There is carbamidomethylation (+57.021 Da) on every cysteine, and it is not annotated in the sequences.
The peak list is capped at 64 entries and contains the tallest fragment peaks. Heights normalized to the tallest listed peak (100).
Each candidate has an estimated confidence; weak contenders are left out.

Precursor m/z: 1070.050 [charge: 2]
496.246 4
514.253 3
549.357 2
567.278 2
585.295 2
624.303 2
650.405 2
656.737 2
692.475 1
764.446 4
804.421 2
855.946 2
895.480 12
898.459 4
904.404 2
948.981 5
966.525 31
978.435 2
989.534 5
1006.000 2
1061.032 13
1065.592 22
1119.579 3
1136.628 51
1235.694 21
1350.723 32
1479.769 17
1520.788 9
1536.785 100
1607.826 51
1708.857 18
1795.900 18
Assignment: ELTSTAGEDVAVAMNTFVKR
Assignment confidence: very high
Molecular formula: C91H151N25O32S
Matched intensity: 93%
Backbone bonds with an ion: 15 of 19
Fragment annotation: 514.253 b(5)-H2O; 549.357 y(4); 585.295 b(6)-H2O; 650.405 y(5); 764.446 y(6); 804.421 y(15)^2+; 895.480 y(7); 898.459 y(17)^2+; 904.404 b(9); 948.981 y(18)^2+; 966.525 y(8); 1061.032 p-H2O^2+; 1065.592 y(9); 1136.628 y(10); 1235.694 y(11); 1350.723 y(12); 1479.769 y(13); 1536.785 y(14); 1607.826 y(15); 1708.857 y(16); 1795.900 y(17)

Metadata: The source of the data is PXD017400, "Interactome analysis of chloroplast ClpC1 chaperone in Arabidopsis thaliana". The sample was obtained from Arabidopsis thaliana. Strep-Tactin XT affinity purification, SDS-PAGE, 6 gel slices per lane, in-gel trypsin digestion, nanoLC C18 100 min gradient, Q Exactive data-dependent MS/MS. The protein sample was treated with trypsin for digestion. MS used: Q Exactive.